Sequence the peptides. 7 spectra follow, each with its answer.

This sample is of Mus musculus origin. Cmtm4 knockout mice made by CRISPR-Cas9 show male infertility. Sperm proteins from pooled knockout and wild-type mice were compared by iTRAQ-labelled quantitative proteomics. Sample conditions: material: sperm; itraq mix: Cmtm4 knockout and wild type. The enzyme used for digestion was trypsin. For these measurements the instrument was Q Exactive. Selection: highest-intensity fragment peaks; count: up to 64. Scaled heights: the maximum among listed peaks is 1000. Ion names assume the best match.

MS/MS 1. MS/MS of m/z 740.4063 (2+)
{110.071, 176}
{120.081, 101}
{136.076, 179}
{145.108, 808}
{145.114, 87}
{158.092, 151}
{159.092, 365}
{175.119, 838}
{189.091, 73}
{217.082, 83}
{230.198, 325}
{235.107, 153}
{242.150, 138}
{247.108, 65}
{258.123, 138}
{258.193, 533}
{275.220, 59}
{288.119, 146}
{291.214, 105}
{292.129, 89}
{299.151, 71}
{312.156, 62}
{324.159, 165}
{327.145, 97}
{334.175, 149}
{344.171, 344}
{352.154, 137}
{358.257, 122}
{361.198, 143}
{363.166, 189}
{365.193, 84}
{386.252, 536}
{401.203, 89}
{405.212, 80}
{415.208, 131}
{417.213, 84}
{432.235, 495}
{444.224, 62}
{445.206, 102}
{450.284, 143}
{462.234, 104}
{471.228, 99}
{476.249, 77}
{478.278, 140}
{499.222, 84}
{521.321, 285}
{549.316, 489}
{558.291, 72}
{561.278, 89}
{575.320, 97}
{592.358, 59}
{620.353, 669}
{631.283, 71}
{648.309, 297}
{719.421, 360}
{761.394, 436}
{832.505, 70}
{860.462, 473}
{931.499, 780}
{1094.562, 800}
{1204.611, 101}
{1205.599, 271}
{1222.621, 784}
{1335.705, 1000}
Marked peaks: immonium Y at 136.076, whole tag at 145.108, y1-NH3 at 158.092, immonium W at 159.092, y1 at 175.119, internal SE at 217.082, a1 at 230.198, internal YA at 235.107, internal AW at 258.123, b1 at 258.193, internal SEA at 288.119, internal QY at 292.129, internal YAV at 334.175, y2-NH3 at 344.171, a2 at 358.257, y2 at 361.198, internal QYA at 363.166, b2 at 386.252, internal ISEA at 401.203, y3-NH3 at 415.208, y3 at 432.235, internal QYAV at 462.234, a3 at 521.321, b3 at 549.316, y4 at 561.278, a4 at 592.358, b4 at 620.353, y5-NH3 at 631.283, y5 at 648.309, b5 at 719.421, y6 at 761.394, b6 at 832.505, y7 at 860.462, y8 at 931.499, y9 at 1094.562, y10-H2O at 1204.611, y10-NH3 at 1205.599, y10 at 1222.621
Proposed peptide: (itraq4)-LQYAVISEAWR
Assignment confidence: confident, 99%
Precursor error: -1.6 ppm
From protein: Lambda-crystallin homolog (Cryl1, Q99KP3)
Taxon: Mus musculus
Precursor neutral mass: 1478.798 Da

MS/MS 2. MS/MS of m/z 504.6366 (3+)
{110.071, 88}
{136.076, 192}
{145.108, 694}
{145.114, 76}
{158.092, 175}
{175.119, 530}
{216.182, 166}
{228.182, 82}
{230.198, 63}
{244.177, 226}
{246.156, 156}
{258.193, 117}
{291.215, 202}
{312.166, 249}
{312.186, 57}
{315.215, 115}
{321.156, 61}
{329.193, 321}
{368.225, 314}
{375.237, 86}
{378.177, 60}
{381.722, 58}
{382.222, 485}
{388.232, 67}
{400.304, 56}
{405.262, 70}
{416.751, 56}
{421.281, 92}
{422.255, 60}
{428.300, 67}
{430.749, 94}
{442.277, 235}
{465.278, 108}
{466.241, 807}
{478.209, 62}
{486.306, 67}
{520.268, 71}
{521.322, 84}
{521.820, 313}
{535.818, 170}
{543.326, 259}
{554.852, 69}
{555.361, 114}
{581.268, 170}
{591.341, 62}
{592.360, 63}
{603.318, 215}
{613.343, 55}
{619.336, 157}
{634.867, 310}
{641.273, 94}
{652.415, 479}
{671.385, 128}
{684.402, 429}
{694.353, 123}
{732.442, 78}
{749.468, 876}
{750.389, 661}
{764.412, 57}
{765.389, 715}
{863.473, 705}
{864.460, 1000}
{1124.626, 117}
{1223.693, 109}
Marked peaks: whole tag at 145.108, y1-NH3 at 158.092, y1 at 175.119, a1 at 216.182, b1 at 244.177, y3-NH3 at 312.166, y3 at 329.193, y7++ at 375.237, b4++ at 382.222, internal PPIL at 421.281, b5++ at 430.749, y4 at 442.277, internal C(cam)SK(itraq4) at 520.268, b7++ at 535.818, y9++ at 554.852, y5 at 555.361, b8++ at 592.360, y10++ at 634.867, y6 at 652.415, y7-NH3 at 732.442, y7 at 749.468
Proposed peptide: (itraq4)-VC(cam)SK(itraq4)PPILPGR
Assignment confidence: confident, 99%
Precursor error: -1.2 ppm
From protein: Coiled coil domain containing 200 (Ccdc200, A0A1B0GSX1)
Taxon: Mus musculus
Precursor neutral mass: 1510.888 Da

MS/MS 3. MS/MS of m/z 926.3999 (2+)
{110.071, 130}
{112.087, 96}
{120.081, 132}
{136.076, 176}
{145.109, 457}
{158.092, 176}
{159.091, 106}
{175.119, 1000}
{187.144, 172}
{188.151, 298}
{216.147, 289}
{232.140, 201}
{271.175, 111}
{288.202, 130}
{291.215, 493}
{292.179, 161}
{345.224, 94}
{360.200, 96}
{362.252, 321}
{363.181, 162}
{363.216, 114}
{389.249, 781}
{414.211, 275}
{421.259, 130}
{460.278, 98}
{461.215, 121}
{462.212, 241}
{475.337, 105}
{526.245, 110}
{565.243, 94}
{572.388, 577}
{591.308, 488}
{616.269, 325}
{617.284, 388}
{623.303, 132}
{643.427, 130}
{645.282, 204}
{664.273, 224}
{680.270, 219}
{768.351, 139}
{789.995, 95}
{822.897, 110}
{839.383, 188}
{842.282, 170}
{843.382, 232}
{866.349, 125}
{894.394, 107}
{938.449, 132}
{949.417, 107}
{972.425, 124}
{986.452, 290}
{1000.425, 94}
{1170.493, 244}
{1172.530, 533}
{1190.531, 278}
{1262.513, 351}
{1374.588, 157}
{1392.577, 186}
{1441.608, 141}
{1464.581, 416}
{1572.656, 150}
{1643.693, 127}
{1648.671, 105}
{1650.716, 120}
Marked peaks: immonium R-NH3 at 112.087, immonium F at 120.081, immonium Y at 136.076, whole tag at 145.109, y1-NH3 at 158.092, immonium W at 159.091, y1 at 175.119, a1 at 188.151, b1 at 216.147, y2 at 232.140, b2 at 363.181, b3-CH4SO at 414.211, internal FAQN at 461.215, y4 at 526.245, b4 at 565.243, b5-CH4SO at 616.269, b5 at 680.270, y6 at 768.351, y7 at 839.383, b6 at 866.349, b7-CH4SO at 949.417, y8 at 986.452, y9 at 1172.530, y11 at 1374.588, y13-CH4SO at 1572.656
Proposed peptide: (itraq4)-AM(ox)DSDWFAQNYMGR
Assignment confidence: confident, 99%
Precursor error: +0.8 ppm
From protein: Trifunctional enzyme subunit beta, mitochondrial (Hadhb, Q99JY0)
Taxon: Mus musculus
Precursor neutral mass: 1850.785 Da

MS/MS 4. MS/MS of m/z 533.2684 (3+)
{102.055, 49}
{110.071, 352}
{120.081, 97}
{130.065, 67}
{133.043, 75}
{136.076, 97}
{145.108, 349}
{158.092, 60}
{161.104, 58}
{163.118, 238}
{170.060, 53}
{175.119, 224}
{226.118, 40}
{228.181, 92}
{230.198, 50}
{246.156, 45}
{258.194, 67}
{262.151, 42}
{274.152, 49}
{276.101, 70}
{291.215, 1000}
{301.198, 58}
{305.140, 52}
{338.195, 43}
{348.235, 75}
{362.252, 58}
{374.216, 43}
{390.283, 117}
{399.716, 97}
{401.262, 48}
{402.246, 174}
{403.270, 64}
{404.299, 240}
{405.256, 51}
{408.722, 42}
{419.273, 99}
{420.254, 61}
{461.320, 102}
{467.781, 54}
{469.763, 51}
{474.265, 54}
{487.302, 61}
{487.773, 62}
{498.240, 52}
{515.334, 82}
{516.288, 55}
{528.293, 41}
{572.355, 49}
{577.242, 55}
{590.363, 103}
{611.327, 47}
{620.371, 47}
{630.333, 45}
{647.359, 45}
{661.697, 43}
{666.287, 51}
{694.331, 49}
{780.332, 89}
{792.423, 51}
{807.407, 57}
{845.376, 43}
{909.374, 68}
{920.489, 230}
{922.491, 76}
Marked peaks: immonium E at 102.055, whole tag at 145.108, y1 at 291.215, y2 at 390.283, y3 at 461.320, y4-H2O at 572.355, b4-H2O at 577.242, y4 at 590.363, b5 at 666.287, b6 at 780.332, b7-CH4SO at 845.376, b7 at 909.374
Proposed peptide: (itraq4)-M(ox)DSTANEVEAVK(itraq4)
Assignment confidence: confident, 99%
Precursor error: -4.7 ppm
From protein: Protein disulfide-isomerase (P4hb, P09103)
Taxon: Mus musculus
Precursor neutral mass: 1596.783 Da

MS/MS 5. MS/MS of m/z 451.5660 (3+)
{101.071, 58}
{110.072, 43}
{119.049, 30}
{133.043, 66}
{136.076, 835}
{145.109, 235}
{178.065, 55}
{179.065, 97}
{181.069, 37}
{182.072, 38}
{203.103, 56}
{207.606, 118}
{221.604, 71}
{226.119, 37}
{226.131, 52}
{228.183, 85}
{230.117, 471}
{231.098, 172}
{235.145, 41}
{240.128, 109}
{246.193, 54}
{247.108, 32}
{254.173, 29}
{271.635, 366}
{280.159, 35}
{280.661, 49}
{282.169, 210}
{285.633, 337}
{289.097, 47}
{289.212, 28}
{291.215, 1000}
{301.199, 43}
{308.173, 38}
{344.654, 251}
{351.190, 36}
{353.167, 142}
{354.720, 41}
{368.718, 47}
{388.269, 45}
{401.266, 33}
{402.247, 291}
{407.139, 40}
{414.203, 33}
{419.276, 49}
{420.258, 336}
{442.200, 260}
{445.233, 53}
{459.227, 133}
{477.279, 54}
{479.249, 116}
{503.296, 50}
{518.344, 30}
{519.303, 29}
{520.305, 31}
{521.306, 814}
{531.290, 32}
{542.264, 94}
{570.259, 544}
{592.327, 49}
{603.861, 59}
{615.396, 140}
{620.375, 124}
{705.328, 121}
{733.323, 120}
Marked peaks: immonium Q at 101.071, immonium H at 110.072, immonium C(cam) at 133.043, immonium Y at 136.076, whole tag at 145.109, internal TE-CO at 203.103, b2++ at 221.604, internal TE at 231.098, a1 at 254.173, b1 at 282.169, b3++ at 285.633, internal C(cam)Q at 289.097, y1 at 291.215, y2-H2O at 402.247, a2 at 414.203, y2 at 420.258, b2 at 442.200, y3-H2O at 503.296, y3 at 521.306, a3 at 542.264, b3 at 570.259, y4 at 620.375, a4 at 705.328, b4 at 733.323
Proposed peptide: (itraq4)-HC(cam)QYVTEK(itraq4)
Assignment confidence: confident, 99%
Precursor error: -2.7 ppm
From protein: Fructose-bisphosphate aldolase (Aldoart2, A6ZI47)
Taxon: Mus musculus
Precursor neutral mass: 1351.676 Da

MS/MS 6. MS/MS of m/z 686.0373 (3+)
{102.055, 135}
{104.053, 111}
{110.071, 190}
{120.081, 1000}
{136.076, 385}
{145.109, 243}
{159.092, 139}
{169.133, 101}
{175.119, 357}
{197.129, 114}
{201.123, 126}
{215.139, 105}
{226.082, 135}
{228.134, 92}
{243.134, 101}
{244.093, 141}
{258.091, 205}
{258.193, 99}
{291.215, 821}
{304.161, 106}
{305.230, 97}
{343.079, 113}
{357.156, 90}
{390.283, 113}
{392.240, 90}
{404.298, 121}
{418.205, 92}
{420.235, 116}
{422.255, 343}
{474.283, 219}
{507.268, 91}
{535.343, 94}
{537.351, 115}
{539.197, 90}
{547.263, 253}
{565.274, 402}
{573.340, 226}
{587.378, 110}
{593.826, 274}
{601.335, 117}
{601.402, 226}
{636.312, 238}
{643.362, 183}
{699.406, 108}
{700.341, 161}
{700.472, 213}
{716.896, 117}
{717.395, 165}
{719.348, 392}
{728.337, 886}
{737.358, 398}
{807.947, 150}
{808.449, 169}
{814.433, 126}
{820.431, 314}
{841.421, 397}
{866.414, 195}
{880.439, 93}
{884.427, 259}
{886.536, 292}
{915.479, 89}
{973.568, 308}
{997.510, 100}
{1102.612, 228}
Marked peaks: immonium E at 102.055, immonium F at 120.081, immonium Y at 136.076, whole tag at 145.109, y1 at 175.119, b3 at 418.205, b4-H2O at 547.263, b4 at 565.274, y5 at 601.402, a5 at 700.341, y6 at 700.472, b5 at 728.337, b6 at 841.421, y8 at 886.536, y9 at 973.568, y10 at 1102.612
Proposed peptide: (itraq4)-ADSFYIIESGEVSILIR
Assignment confidence: confident, 99%
Precursor error: -5.3 ppm
From protein: cAMP-dependent protein kinase type II-alpha regulatory subunit (Prkar2a, P12367)
Taxon: Mus musculus
Precursor neutral mass: 2055.090 Da

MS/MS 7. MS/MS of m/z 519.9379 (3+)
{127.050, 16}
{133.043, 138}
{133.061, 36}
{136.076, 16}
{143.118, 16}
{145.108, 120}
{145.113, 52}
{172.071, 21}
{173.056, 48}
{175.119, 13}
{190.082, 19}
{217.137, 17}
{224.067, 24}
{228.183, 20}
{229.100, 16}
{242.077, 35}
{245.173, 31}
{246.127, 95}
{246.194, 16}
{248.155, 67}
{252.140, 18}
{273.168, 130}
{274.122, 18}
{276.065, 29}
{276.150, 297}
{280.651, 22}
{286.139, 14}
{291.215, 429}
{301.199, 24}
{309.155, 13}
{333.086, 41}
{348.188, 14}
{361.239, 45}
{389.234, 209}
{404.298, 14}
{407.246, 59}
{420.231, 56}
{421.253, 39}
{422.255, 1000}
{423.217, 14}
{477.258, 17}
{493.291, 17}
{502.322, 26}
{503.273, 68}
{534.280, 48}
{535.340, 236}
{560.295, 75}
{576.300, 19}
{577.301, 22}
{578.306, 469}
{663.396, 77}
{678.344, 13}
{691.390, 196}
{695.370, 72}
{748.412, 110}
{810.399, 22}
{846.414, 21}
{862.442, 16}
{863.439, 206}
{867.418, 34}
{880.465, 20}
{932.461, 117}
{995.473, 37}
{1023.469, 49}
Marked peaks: immonium C(cam) at 133.043, whole tag at 145.108, internal GD at 173.056, a1 at 245.173, internal C(cam)I-CO at 246.127, b1 at 273.168, internal C(cam)I at 274.122, internal DC(cam) at 276.065, internal LGD at 286.139, y1 at 291.215, internal GDC(cam) at 333.086, y4++ at 348.188, y2 at 422.255, a3 at 493.291, b3-H2O at 503.273, y3 at 535.340, b4-H2O at 560.295, b4 at 578.306, a5 at 663.396, y4-NH3 at 678.344, b5 at 691.390, y4 at 695.370, b6 at 748.412, y5 at 810.399, b7-NH3 at 846.414, b7 at 863.439, y6 at 867.418, a8 at 995.473, b8 at 1023.469
Proposed peptide: (itraq4)-QFTGLGDC(cam)IMK(itraq4)
Assignment confidence: confident, 99%
Precursor error: -1.0 ppm
From protein: ADP/ATP translocase 4 (Slc25a31, Q3V132)
Taxon: Mus musculus
Precursor neutral mass: 1556.792 Da